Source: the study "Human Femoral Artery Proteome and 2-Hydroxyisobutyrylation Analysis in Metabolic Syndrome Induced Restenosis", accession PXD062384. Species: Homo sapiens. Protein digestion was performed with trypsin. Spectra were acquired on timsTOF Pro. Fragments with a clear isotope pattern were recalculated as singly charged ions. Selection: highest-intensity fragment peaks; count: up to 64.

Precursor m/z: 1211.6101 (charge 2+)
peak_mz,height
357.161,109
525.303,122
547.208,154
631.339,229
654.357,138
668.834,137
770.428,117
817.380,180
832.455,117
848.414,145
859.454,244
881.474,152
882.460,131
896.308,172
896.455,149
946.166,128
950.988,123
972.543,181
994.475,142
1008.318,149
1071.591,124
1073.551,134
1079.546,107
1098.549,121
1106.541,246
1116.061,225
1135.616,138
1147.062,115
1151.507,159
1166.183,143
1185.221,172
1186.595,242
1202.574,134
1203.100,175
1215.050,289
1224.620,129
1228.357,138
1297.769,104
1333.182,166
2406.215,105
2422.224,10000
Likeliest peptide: IPTVNENLENYYLEVNQLEK
Certainty: 90%
Alternatives: none
Modified residues: none | Calculated monoisotopic mass: 2421.2064 Da | Precursor error: -0.3 ppm | Intensity explained: 72% | Bonds covered: 8 of 19 | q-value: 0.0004 | Species: Homo sapiens | Measured neutral mass: 2421.206 Da | Cleavage: one end was not made by the enzyme | Stretches of unproven order: I1-P2, T3-N5, N7-L8, E9-Y11, E14-V15, N16-K20
Peak identities: y5 631.339 | y7 859.454 | y8 972.543 | y9 1135.616 | y18++ 1106.541 | b5 525.303 | b6 654.357 | b8 881.474 | precursor-NH3++ 1203.100 | precursor 2422.224